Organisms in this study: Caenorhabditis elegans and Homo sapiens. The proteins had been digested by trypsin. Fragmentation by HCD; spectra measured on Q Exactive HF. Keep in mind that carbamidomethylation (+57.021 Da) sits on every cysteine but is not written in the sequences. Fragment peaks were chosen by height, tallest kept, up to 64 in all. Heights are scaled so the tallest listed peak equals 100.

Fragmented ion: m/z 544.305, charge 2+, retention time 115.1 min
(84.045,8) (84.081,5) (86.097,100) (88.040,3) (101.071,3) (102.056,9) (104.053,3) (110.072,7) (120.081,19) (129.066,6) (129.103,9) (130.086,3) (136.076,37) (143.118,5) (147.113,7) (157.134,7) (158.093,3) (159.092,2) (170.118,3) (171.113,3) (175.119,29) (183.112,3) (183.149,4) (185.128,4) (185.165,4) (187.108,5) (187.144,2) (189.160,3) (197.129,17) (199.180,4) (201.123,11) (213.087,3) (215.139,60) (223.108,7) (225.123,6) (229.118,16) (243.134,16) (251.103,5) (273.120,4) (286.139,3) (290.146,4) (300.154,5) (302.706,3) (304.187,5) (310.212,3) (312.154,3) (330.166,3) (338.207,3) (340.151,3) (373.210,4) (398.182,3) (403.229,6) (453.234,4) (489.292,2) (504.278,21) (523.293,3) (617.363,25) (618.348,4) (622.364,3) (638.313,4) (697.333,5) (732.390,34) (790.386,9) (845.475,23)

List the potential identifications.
{"EIIDLTLDR": "secure"}

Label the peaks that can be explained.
{"84.045": "immonium E-H2O", "86.097": "immonium L/I", "88.040": "immonium D", "102.056": "a1", "158.093": "y1-NH3", "175.119": "y1", "201.123": "ID-CO internal", "215.139": "a2", "225.123": "b2-H2O", "229.118": "ID internal", "243.134": "b2", "273.120": "y2-NH3", "290.146": "y2", "312.154": "DLT-H2O internal", "330.166": "DLT internal", "338.207": "b3-H2O", "403.229": "y3", "453.234": "b4-H2O", "504.278": "y4", "617.363": "y5", "732.390": "y6", "845.475": "y7"}

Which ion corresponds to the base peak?
m/z 86.097 is immonium L/I: the immonium ion of leucine or isoleucine.

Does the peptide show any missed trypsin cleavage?
The peptide contains none.

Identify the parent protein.
Tubulin alpha-3 chain (mec-12, P91910, Caenorhabditis elegans), residues 113 to 121.

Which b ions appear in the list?
b2.